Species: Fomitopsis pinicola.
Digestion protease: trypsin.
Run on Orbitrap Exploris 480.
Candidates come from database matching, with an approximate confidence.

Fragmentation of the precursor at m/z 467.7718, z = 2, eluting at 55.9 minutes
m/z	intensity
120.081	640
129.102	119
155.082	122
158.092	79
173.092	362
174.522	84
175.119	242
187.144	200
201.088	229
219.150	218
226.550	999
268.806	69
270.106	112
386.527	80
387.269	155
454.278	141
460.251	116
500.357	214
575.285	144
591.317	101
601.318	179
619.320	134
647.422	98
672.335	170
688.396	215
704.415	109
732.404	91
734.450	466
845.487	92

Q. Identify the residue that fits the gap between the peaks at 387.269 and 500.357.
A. Spacing 113.088 -> leucine or isoleucine (L/I), residue mass 113.084.

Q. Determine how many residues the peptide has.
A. Number of residues: 8.

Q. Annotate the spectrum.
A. 120.08 -> imm F, 158.09 -> y1-NH3, 173.09 -> a2, 175.12 -> y1, 201.09 -> b2, 270.11 -> b3-H2O, 387.27 -> y3, 500.36 -> y4, 647.42 -> y5, 734.45 -> y6, 845.49 -> y7-H2O

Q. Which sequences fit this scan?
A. AESFIVLR
Reliability: confident, 99%
Probable co-eluting peptide: RVEFSLPDVEGR, 3+, precursor 468.58. Ions: 460.25 -> y4, 619.32 -> b5, 672.34 -> y6, 732.40 -> b6